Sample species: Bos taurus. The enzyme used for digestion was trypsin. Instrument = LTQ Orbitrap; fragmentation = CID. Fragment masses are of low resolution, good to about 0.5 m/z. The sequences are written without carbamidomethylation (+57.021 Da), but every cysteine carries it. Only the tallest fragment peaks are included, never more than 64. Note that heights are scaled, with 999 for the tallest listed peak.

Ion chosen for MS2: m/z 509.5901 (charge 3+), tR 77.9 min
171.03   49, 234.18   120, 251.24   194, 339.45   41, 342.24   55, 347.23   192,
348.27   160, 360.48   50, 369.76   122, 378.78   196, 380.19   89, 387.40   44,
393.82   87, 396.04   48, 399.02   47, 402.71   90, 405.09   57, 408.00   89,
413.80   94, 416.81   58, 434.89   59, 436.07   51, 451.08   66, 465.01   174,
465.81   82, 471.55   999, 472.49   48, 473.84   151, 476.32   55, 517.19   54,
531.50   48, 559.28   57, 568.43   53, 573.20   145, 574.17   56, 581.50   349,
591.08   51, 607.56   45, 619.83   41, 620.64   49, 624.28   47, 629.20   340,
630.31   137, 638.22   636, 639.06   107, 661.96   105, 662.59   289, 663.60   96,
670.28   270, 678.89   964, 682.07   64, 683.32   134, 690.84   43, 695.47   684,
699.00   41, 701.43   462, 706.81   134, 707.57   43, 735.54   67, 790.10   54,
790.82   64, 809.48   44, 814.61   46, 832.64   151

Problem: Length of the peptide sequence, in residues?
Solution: Residues: 14.

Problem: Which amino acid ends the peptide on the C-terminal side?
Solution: It is lysine (K).

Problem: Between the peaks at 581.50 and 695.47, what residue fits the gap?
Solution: Observed 113.97, residue mass 114.04, matched to asparagine (N).

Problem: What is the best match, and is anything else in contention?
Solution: GLSKEDAMNAYISK, probability 0.99

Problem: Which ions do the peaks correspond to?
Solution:
m/z 234.18: y2
m/z 347.23: y3
m/z 408.00: b8-H2O++
m/z 413.80: y7++
m/z 416.81: b8++
m/z 465.01: b9-H2O++
m/z 473.84: b9++
m/z 581.50: y5
m/z 591.08: b11++
m/z 678.89: y12++
m/z 683.32: b7-H2O
m/z 695.47: y6
m/z 701.43: b7
m/z 735.54: y13++
m/z 832.64: b8

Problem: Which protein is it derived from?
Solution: Acyl-CoA-binding domain-containing protein 7 (ACBD7, Q3SZF0), residues 65 to 78.

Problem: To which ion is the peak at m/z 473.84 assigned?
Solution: The annotation at m/z 473.84 is b9++, which stands for the first 9 residues (GLSKEDAMN), charge 2+.